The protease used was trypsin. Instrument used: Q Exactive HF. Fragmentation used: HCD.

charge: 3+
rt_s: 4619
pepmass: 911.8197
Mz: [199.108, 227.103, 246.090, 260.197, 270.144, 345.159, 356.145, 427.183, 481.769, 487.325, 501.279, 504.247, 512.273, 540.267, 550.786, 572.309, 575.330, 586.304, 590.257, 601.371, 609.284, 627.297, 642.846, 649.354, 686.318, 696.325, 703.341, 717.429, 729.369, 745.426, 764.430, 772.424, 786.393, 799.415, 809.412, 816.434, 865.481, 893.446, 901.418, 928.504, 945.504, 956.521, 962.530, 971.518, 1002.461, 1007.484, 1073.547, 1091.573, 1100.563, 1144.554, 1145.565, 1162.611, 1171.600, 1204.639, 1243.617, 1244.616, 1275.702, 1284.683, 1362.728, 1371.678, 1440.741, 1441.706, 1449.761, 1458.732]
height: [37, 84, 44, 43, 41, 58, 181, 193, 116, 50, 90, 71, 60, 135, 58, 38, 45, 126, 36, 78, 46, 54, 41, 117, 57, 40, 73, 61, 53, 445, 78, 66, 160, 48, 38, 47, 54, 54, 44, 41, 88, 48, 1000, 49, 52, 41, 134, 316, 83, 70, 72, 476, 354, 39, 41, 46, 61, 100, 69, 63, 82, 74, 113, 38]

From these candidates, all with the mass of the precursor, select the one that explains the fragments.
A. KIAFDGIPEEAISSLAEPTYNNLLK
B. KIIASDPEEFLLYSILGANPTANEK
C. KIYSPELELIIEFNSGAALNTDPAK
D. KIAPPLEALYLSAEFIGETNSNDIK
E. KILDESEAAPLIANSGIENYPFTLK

The answer is A. Matches among the b and y ions: 20 for A, 1 for B, 0 for C, 1 for D and 1 for E.

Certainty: 99%
Peak labels: internal PT (199.108), internal PE (227.103), y2 (260.197), internal PEE (356.145), internal PEEA (427.183), y8²⁺ (481.769), y4 (487.325), internal PEEAI (540.267), b10²⁺ (550.786), b11²⁺ (586.304), internal PTYNN (590.257), y5 (601.371), internal PEEAIS (627.297), b12²⁺ (642.846), internal PTYNNL (703.341), a7 (717.429), b7 (745.426), y6 (764.430), y7 (865.481), y8-NH3 (945.504), y8 (962.530), b9 (971.518), y9 (1091.573), b10 (1100.563), y10 (1162.611), b11 (1171.600), y11 (1275.702), b12 (1284.683), y12 (1362.728), b14-H2O (1440.741), y13 (1449.761)